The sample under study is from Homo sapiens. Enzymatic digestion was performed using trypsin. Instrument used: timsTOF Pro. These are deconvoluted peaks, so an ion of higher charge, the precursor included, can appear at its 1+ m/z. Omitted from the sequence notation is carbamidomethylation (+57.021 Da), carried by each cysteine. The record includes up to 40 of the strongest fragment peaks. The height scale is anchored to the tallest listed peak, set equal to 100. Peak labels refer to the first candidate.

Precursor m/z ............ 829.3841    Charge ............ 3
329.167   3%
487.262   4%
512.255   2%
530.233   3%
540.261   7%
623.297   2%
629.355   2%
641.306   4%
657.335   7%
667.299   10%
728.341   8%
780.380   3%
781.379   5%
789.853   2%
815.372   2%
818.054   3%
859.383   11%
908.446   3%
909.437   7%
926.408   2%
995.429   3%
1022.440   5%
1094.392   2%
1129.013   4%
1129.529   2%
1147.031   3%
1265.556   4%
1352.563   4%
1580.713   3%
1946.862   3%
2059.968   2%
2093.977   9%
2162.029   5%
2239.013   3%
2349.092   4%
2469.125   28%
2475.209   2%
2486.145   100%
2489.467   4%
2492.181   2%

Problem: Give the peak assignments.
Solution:
530.233  y4
540.261  b5
623.297  b6-H2O
641.306  b6
667.299  y5
728.341  b7
780.380  y6
789.853  b14^2
859.383  b8
908.446  y7
1022.440  b9
1129.013  b19^2
1946.862  y16
2059.968  y17
2093.977  b18
2239.013  b19-H2O
2349.092  y20
2486.145  precursor

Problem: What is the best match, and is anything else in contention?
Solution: HGMTLTSMYQNSNIQIHHYPN [very strong, 99%]

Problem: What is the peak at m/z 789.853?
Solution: Ion: b14^2. m/z: 789.853. Corresponds to the first 14 residues (HGMTLTSMYQNSNI), charge 2+.

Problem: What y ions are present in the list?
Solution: y4, y5, y6, y7, y16, y17 and y20.

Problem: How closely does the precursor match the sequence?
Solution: Theoretical m/z 829.3828; mass error +1.5 ppm.